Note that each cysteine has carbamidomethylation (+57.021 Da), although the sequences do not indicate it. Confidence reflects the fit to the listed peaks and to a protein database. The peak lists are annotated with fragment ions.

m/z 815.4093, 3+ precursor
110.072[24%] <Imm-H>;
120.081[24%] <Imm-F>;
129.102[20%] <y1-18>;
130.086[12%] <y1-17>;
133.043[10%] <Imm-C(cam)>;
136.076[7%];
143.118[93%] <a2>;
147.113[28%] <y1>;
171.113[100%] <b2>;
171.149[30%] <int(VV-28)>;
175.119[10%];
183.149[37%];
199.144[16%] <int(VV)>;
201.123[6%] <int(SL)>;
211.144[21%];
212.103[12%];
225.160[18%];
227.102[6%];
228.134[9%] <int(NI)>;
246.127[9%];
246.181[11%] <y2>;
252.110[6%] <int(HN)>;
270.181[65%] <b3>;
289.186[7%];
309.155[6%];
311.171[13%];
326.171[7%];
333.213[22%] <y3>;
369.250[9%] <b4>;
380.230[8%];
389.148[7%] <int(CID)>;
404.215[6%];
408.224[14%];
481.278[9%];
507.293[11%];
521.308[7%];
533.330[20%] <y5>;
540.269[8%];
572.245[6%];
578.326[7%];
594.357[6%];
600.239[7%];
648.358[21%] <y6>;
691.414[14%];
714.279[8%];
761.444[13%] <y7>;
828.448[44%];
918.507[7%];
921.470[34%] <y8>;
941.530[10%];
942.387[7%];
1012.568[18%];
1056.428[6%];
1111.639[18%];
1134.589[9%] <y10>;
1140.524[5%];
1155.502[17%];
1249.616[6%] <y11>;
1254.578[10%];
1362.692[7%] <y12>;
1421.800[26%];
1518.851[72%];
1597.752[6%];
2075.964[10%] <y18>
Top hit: AVVVFDEAHNIDNVCIDSLSVK - confident
Mods: only the fixed ones; Elemental formula: C106H170N28O36S; Mass error: +0.3 ppm; Backbone bonds with an ion: 13 of 21; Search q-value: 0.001; From protein: General transcription and DNA repair factor IIH helicase subunit XPD (LOC118274303, A0A2H1VL16); Position in protein: 229-250; Neutral mass: 2443.206 Da; Order not fixed by the main ion series: A1-V2, F5-N10, N13-V14, S18-L19

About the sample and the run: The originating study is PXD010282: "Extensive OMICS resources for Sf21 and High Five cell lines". The study covers Spodoptera frugiperda and Trichoplusia ni. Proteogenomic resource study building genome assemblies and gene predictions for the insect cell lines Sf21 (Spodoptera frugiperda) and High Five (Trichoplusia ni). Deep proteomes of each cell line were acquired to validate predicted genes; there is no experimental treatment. Sample details: strain: Sf21; material: cells; extract: tryptic peptides, high pH reversed-phase prefractionated; method: MaxQuant Andromeda peak list, HCD FTMS. Digestion enzyme: trypsin. The peak lists were processed by MaxQuant, which moves fragments of known charge to their 1+ m/z.